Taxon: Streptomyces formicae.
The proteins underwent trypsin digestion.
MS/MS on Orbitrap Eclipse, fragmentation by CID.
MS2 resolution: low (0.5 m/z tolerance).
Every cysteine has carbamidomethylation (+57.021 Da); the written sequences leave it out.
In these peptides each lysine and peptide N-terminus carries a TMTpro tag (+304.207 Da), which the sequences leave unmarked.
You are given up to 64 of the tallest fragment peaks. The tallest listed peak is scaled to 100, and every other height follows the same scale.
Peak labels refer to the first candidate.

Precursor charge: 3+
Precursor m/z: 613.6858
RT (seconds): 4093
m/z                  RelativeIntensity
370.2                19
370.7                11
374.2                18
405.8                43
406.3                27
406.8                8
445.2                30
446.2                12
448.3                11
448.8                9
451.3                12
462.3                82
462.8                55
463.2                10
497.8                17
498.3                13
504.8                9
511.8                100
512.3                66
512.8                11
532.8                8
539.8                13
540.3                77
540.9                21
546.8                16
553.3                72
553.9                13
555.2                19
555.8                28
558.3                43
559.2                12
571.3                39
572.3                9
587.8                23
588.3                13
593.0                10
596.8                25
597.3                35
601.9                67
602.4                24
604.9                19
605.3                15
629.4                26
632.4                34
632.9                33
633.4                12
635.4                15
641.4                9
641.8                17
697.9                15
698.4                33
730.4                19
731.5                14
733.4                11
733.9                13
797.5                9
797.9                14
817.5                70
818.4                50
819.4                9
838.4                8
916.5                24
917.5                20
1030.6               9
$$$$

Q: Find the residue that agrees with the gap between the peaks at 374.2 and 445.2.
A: Gap 71.0: alanine (A), residue mass 71.0.

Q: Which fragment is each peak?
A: 374.2 is y3 +QAR, 445.2 is y4 +A, 558.3 is y5 +L, 629.4 is y6 +A, 730.4 is y7 +T, 817.5 is y8 +S, 916.5 is y9 +V, 635.4 is y13^2+, 571.3 is b2 +EH, 405.8 is b5^2+ +PAA, 462.3 is b6^2+ +L, 511.8 is b7^2+ +V, 555.2 is b8^2+ +S, 641.8 is b10^2+ +TA, 697.9 is b11^2+ +L, 733.4 is b12^2+ +A, 797.9 is b13^2+ +Q, 540.3 is y5-H2O, 553.3 is b2-H2O, 632.4 is b10-H2O^2+, 446.2 is y4 iso1, 559.2 is y5 iso1, 572.3 is b2 iso1

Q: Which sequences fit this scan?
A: EHPAALVSTALAQAR
ID confidence: almost certain, 99%